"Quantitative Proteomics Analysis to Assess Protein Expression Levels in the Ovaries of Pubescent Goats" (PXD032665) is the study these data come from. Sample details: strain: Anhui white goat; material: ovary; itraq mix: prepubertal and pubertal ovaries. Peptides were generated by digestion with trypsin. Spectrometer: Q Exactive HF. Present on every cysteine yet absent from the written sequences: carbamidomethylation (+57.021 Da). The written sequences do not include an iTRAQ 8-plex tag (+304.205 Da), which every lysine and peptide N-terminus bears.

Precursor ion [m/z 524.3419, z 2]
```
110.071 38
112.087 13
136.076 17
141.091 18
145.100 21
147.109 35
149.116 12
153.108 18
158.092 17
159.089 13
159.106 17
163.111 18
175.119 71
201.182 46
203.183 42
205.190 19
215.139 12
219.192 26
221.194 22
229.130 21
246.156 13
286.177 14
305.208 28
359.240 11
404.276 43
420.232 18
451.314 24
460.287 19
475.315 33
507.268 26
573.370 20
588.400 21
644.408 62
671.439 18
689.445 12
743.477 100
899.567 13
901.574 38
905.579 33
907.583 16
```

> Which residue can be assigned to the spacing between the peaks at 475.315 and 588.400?
The two peaks differ by 113.085; this matches leucine or isoleucine (L/I), residue mass 113.084.

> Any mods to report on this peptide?
Nope.

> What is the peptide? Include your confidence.
VALTLAR (near certain)

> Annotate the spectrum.
112.09 [imm R-NH3], 158.09 [y1-NH3], 175.12 [y1], 229.13 [y2-NH3], 246.16 [y2], 286.18 [internal ALT], 359.24 [y3], 404.28 [b1], 460.29 [y4], 475.32 [b2], 573.37 [y5], 588.40 [b3], 644.41 [y6], 671.44 [b4-H2O], 689.45 [b4]

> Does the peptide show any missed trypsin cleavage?
Zero.